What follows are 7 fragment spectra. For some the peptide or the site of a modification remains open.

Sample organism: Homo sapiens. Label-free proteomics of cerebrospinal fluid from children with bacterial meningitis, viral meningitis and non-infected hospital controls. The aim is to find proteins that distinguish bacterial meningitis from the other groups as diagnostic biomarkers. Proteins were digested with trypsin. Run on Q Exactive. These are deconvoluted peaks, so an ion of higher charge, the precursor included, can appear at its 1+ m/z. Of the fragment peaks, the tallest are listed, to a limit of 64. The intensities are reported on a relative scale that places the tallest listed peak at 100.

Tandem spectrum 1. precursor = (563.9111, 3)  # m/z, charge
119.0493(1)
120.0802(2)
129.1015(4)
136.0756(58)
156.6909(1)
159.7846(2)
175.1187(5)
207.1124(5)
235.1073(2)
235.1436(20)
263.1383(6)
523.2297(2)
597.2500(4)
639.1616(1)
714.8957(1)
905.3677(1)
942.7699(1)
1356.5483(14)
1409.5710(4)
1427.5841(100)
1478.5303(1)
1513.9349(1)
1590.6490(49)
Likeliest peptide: VYAYYNLEESC[Carbamidomethyl]TR plus a sodium ion in place of a proton (+21.982 Da), site not determined
How sure: highly likely
Peak annotations: y1 = 175.12; y4 = 523.23; y9^2+ = 597.25; y10 = 1356.55; y11 = 1427.58; y12 = 1590.65; b2 = 263.14; y11-H2O = 1409.57; a2 = 235.14; internal YA-CO = 207.11; internal YA = 235.11; immonium Y = 136.08

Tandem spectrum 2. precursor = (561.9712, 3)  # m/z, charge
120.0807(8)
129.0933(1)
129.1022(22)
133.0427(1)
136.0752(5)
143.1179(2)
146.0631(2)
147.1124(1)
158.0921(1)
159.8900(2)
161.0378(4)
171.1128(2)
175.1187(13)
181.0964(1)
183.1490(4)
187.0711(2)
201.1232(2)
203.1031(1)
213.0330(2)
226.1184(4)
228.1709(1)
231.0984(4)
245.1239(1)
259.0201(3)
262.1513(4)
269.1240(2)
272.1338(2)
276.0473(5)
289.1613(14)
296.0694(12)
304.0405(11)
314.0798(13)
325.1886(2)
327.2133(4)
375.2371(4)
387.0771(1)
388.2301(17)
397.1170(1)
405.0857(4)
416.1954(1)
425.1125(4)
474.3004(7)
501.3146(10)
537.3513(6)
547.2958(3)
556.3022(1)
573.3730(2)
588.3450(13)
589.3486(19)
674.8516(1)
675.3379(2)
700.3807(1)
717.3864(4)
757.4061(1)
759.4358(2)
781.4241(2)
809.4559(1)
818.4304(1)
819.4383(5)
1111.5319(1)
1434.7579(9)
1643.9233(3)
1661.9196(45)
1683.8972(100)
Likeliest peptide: [Carbamidomethyl]-RIPIEDGSGEVVLSR
How sure: about even
Peak annotations: y1 = 175.12; y2 = 262.15; y3 = 375.24; y4 = 474.30; y5 = 573.37; y7 = 759.44; b2 = 327.21; b4 = 537.35; b6 = 781.42; b10 = 1111.53; y1-NH3 = 158.09; y2-NH3 = 245.12; b5-NH3^2+ = 325.19; prec-NH3^3+ = 556.30; prec = 1683.90

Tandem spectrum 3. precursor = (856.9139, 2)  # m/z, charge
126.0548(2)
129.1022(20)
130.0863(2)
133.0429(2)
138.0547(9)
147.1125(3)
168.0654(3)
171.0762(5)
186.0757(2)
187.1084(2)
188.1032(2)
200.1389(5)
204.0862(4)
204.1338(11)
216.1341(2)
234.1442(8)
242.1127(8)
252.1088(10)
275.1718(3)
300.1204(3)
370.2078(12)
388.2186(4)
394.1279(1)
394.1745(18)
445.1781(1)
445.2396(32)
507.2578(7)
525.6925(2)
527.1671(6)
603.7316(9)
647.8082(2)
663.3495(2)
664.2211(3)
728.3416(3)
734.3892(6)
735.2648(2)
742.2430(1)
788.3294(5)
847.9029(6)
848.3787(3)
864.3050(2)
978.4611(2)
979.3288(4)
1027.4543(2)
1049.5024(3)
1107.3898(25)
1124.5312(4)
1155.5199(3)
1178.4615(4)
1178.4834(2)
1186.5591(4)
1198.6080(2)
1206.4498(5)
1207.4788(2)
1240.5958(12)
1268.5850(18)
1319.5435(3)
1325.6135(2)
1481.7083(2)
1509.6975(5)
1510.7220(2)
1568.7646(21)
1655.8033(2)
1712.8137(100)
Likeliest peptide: GSPPRSH[Carbamidomethyl]HDAAPVDGR
How sure: less likely
Alternatives: GSPPRSHH[Carbamidomethyl]DAAPVDGR [less likely]
These differ only in where the modification sits.
Peak annotations for the first candidate: y14 = 1568.76; y15 = 1655.80; b3 = 242.11; b14 = 1481.71; prec-H2O^2+ = 847.90; prec = 1712.81

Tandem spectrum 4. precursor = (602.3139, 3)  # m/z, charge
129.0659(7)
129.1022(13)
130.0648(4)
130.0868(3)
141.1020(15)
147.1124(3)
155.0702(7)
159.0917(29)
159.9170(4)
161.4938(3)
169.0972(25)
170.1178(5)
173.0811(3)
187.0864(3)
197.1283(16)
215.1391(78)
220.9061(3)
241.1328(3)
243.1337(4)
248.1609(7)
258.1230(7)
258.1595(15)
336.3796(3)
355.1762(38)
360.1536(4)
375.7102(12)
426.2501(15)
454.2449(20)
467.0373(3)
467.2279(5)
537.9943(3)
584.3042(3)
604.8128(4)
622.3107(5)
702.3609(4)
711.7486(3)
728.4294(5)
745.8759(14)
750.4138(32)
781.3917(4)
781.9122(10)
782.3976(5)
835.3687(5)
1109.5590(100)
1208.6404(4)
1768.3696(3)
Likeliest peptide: EIPAWVPFDPAAQITK + a sodium ion in place of a proton (+21.982 Da) (site open)
How sure: about even
Peak annotations: y1 = 147.11; y2 = 248.16; y7 = 728.43; y10 = 1109.56; y11 = 1208.64; y11^2+ = 604.81; y14^2+ = 781.91; b2 = 243.13; y1-H2O = 129.10; y1-NH3 = 130.09; a2 = 215.14; internal PA-CO = 141.10; internal PA = 169.10; internal VP = 197.13; internal AW = 258.12; internal PAW = 355.18; internal PAWV = 454.24; immonium W = 159.09

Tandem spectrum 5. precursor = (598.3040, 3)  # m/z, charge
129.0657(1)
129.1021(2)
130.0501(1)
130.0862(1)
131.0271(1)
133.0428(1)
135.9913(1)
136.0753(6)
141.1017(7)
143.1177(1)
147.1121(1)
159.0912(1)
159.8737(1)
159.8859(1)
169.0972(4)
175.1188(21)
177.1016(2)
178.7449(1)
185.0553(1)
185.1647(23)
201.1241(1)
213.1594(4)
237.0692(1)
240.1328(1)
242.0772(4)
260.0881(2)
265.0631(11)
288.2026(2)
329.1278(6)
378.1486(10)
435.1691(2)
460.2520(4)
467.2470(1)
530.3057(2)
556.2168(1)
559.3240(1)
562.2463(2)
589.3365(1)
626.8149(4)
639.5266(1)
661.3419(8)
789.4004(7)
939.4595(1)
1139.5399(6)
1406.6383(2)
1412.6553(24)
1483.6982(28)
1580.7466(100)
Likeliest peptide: not identified

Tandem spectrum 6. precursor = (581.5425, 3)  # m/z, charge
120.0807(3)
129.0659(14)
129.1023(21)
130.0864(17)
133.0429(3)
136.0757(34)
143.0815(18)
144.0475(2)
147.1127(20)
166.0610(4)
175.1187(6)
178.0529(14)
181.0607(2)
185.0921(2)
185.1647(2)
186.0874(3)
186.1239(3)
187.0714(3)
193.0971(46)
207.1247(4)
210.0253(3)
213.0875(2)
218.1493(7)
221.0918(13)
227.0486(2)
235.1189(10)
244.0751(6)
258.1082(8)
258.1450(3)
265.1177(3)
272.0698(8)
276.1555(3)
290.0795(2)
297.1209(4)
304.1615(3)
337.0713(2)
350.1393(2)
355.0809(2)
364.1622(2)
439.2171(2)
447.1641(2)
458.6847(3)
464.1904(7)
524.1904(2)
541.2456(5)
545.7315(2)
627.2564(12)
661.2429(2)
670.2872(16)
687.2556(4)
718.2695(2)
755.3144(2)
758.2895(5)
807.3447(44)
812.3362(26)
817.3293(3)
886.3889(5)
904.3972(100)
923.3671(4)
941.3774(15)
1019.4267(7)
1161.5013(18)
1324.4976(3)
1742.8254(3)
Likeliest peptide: EC[Carbamidomethyl]ETDQEC[Carbamidomethyl]ETYEK with a sodium ion in place of a proton (+21.982 Da) (unlocalised)
How sure: about even
Peak annotations: y1 = 147.11; y2 = 276.16; y3 = 439.22; y10 = 1324.50; b2 = 290.08; y1-H2O = 129.10; y1-NH3 = 130.09; y2-H2O = 258.15; y11-H2O^2+ = 718.27; b2-H2O = 272.07; immonium C(cam) = 133.04; immonium Y = 136.08

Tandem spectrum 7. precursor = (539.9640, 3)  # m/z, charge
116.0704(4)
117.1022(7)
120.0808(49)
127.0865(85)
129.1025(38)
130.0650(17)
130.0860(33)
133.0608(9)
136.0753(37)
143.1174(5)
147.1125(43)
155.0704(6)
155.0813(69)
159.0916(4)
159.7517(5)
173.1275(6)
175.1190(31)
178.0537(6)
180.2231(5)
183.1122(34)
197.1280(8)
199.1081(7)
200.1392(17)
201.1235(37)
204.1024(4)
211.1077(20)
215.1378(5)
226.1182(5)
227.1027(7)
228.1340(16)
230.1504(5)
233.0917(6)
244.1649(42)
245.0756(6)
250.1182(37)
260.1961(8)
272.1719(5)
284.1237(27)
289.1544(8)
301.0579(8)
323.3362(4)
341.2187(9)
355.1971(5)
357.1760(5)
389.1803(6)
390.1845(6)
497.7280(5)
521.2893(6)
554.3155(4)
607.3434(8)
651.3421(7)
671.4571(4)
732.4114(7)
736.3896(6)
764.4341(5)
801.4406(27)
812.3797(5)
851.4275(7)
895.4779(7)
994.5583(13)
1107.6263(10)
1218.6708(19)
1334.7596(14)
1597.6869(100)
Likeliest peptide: GPEVQLVAH[Carbamidomethyl]SPWLK
How sure: more likely than not
Peak annotations: y1 = 147.11; y2 = 260.20; y4^2+ = 272.17; y7 = 895.48; y8 = 994.56; y9 = 1107.63; y9^2+ = 554.32; y11 = 1334.76; y12^2+ = 732.41; b2 = 155.08; b3 = 284.12; b13^2+ = 736.39; y1-H2O = 129.10; y1-NH3 = 130.09; y10-NH3 = 1218.67; a2 = 127.09; internal VQL = 341.22; internal EVQ = 357.18; immonium W = 159.09